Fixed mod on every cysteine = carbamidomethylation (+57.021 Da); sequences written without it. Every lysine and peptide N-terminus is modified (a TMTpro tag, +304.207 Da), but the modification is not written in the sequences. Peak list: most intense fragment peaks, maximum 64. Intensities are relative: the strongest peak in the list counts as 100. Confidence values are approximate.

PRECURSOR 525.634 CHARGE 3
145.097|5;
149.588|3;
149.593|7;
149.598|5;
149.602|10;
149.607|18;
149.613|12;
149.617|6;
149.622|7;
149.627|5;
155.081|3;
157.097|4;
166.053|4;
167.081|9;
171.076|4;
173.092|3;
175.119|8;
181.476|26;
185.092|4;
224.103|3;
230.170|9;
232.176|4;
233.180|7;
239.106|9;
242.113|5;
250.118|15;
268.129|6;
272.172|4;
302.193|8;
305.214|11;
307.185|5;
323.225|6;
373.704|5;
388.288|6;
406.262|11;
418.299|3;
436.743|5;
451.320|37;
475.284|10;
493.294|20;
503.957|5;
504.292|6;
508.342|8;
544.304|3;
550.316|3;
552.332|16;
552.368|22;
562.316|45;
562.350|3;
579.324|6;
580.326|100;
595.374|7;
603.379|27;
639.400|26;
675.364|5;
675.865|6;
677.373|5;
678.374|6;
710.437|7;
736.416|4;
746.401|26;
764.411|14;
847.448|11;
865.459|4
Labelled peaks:
145.097 → int TA-CO
155.081 → int TA-H2O
157.097 → int SP-CO
167.081 → int SP-H2O
173.092 → int TA
185.092 → int SP
305.214 → whole tag
406.262 → b1
451.320 → y1
475.284 → b2-H2O
493.294 → b2
552.332 → a3
552.368 → y2
562.316 → b3-H2O
580.326 → b3
639.400 → y3
677.373 → b4
710.437 → y4
736.416 → a5
746.401 → b5-H2O
764.411 → b5
847.448 → b6-H2O
865.459 → b6
Best match: TSSPSTASTK [very strong]
PTMs: only the fixed ones
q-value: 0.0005

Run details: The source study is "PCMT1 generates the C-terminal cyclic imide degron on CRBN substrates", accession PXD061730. Organisms in this study: Homo sapiens and Mus musculus. Sample details: run type: fraction series; material: hippocampus; tmt channels: wild type and Crbn knockout mice (4 each); fraction: 7. Cleaved with trypsin. The instrument in this experiment was Orbitrap Eclipse; ions were fragmented by HCD.